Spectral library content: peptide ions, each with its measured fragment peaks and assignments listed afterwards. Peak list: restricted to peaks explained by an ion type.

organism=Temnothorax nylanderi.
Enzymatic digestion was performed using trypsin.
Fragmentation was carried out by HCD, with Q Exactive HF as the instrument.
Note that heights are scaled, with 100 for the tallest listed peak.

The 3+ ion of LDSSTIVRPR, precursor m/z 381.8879
<peaks>
#1 (175.120,17%) [y(1)]
#2 (201.124,47%) [a(2)]
#3 (229.118,11%) [b(2)]
#4 (272.173,14%) [y(2)]
#5 (371.241,9%) [y(6)²⁺]
#6 (414.756,21%) [y(7)²⁺]
#7 (458.273,98%) [y(8)²⁺]
#8 (506.779,17%) [y(9)-H2O²⁺]
#9 (510.317,27%) [y(4)-NH3]
#10 (515.786,100%) [y(9)²⁺]
#11 (527.340,9%) [y(4)]
#12 (623.406,17%) [y(5)-NH3]
#13 (640.432,8%) [y(5)]
</peaks>
P(correct): 99%